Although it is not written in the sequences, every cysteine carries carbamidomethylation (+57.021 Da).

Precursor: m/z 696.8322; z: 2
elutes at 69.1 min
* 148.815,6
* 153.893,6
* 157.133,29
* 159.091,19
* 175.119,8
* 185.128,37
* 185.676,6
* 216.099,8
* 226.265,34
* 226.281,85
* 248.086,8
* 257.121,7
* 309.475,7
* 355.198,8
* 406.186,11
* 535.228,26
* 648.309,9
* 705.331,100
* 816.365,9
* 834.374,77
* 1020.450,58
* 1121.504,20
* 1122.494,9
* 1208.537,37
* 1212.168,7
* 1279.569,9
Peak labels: a2+ 157.133, imm W 159.091, y1+ 175.119, b2+ 185.128, b4-H2O+ 355.198, y3+ 406.186, y4+ 535.228, y5+ 648.309, y6+ 705.331, y7-H2O+ 816.365, y7+ 834.374, y8+ 1020.450, y9+ 1121.504, y10+ 1208.537, y11+ 1279.569
Peptide call: LASTWEGIEACR
Estimated confidence: 99%
Chemical formula: C59H93N17O20S
Calculated monoisotopic mass: 1391.6503 Da
Mass error: -0.4 ppm
Explained intensity: 71%
Bond coverage: 10 of 11
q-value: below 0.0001
Organism: Chlamydomonas reinhardtii

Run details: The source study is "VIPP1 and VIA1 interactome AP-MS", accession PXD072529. Organisms in this study: Synechocystis sp. PCC 6803 and Chlamydomonas reinhardtii. Recorded for this sample: extract: co-immunoprecipitation eluate, in-gel trypsin digest. Proteins were subjected to digestion with trypsin. Fragmented using HCD.